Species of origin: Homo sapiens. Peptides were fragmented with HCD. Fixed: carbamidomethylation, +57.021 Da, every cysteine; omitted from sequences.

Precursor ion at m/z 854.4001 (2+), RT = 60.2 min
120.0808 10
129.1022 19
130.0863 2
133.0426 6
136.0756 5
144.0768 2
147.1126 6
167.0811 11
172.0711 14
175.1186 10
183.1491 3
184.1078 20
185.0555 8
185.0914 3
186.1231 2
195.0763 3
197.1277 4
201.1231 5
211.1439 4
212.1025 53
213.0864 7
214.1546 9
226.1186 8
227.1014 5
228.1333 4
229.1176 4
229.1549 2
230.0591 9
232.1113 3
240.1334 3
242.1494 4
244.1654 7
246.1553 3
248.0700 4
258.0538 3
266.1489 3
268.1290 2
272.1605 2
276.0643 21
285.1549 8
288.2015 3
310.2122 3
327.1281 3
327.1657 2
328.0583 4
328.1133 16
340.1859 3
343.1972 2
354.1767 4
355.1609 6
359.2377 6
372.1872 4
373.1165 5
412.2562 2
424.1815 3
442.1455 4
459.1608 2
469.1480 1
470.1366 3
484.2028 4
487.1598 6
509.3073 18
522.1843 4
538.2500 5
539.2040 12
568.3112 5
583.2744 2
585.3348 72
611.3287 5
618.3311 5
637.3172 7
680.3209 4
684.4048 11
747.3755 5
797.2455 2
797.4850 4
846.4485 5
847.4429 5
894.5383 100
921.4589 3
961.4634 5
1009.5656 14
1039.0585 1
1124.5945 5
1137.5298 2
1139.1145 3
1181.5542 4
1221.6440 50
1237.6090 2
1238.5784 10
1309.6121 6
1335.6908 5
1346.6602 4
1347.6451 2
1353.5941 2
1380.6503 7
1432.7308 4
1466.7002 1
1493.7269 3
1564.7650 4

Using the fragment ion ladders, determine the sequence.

The 2+ precursor ion, m/z 854.4001, has neutral mass 1706.786 Da.

y ladder as read from the C-terminus, with water plus a proton (19.018) as the base:
y1 175.1186: +156.1008 = R
y2 246.1553: +71.0367 = A
y3 359.2377: +113.0824 = L/I
y5 585.3348: +226.0971 = a gap (could be E + P, in either order)
y6 684.4048: +99.0700 = V
y7 797.4850: +113.0802 = L/I
y8 894.5383: +97.0533 = P
y9 1009.5656: +115.0273 = D
y10 1124.5945: +115.0289 = D
y11 1221.6440: +97.0495 = P
y12 1335.6908: +114.0468 = N
y13 1432.7308: +97.0400 = P
Spacing between the final y ion and MH+: 275.06 = a gap (could be C(+57.02) + D, in either order)

From the N-terminus, the b series, with one proton (1.007) as its origin:
b2 276.0643: +275.0570 = a gap (could be C(+57.02) + D, in either order)
b3 373.1165: +97.0522 = P
b4 487.1598: +114.0433 = N

These singly charged ions give only part of the sequence: <gap 275.0570>PNPDDPLV<gap 226.0971>LAR. L = Leu or Ile.

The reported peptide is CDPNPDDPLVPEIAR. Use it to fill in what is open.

- C[Carbamidomethyl]D: calculated 275.058, observed 275.0570
- PE: calculated 226.095, observed 226.0971
Peptide mass: 1706.793 Da (calculated).

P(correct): 99%
Interpreted peaks: a1 133.0426; y1 175.1186; internal PL-28 183.1491; internal PN-28 184.1078; internal DP-28 185.0914; internal VP 197.1277; internal PL 211.1439; internal PN 212.1025; internal DP 213.0864; internal PE 227.1014; y2 246.1553; a2 248.0700; b2-18 258.0538; b2 276.0643; internal PLV 310.2122; internal DPN 327.1281; internal PDD 328.1133; internal PEI 340.1859; y3 359.2377; b3 373.1165; internal DPNP 424.1815; b4-18 469.1480; b4-17 470.1366; b4 487.1598; internal PDDPL 538.2500; y5-17 568.3112; y5 585.3348; y11^2 611.3287; internal PDDPLV 637.3172; y6 684.4048; b7-17 797.2455; y7 797.4850; y8 894.5383; y9 1009.5656; y10 1124.5945; y11 1221.6440; y12 1335.6908; y13 1432.7308